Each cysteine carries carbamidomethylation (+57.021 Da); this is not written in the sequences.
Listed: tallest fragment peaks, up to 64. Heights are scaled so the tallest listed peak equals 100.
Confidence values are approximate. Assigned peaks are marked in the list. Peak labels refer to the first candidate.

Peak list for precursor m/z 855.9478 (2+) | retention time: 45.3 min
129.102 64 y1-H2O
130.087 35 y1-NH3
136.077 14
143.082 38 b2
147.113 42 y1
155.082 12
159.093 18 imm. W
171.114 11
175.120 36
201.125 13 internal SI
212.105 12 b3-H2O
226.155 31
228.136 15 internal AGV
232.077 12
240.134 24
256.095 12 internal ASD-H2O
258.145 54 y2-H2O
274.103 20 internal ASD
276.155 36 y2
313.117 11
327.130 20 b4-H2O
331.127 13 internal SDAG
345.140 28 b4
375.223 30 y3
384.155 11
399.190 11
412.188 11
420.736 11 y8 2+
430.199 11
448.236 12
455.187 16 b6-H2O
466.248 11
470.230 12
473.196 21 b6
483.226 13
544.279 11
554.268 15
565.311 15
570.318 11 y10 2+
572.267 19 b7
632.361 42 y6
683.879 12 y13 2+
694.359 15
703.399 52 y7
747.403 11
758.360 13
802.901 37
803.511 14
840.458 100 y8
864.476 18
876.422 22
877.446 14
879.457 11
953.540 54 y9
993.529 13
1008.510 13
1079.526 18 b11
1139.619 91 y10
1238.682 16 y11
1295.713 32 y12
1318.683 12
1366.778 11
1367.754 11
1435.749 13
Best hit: AASDAGVWLHAGSIVEK - 99%
Mods: none | Formula: C76H119N21O24 | Theoretical neutral mass: 1709.8737 Da | Bond coverage: 12 of 16 | Observed mass: 1709.881 Da | Order not shown by the fragments: S3-D4, G12-I14

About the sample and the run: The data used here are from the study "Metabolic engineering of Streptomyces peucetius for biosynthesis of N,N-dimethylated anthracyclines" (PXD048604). This sample is of Streptomyces peucetius subsp. caesius origin. The peptides come from proteins digested with trypsin. Note that the data were acquired on Q Exactive HF with HCD fragmentation.